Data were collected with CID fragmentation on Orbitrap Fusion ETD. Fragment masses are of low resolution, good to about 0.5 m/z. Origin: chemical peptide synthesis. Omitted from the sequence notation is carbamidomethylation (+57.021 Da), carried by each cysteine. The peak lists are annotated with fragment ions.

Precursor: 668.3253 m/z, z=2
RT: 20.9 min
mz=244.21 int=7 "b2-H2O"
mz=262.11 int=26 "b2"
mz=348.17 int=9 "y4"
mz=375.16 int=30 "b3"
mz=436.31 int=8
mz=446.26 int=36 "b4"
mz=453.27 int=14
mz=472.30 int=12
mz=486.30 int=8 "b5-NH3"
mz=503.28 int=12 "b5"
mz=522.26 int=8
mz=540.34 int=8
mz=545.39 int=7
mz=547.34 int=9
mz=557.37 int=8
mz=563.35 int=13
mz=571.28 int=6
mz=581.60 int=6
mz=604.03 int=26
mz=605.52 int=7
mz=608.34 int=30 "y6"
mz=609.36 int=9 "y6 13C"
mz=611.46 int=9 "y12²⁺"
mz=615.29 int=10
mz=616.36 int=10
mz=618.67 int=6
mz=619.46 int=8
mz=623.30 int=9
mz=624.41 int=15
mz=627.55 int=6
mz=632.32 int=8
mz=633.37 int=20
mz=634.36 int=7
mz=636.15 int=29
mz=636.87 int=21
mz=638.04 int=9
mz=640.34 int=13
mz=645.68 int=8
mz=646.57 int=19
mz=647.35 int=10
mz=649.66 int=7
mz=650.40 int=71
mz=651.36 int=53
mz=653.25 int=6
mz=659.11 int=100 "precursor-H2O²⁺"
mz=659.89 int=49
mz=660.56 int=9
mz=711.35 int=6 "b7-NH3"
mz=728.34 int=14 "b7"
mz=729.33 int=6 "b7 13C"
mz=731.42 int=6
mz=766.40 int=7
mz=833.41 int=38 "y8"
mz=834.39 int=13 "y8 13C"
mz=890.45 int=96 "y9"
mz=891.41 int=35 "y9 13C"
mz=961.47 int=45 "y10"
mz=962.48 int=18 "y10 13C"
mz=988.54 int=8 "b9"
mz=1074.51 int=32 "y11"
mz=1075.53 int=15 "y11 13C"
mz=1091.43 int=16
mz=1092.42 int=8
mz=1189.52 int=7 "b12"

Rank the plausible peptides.
NM[Oxidation]LAGPQPYGGSK - 0.99

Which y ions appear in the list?
y4, y6, y8, y9, y10, y11 and y12.

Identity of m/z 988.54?
m/z 988.54 corresponds to b9, i.e. the first 9 residues (NMLAGPQPY), charge 1+.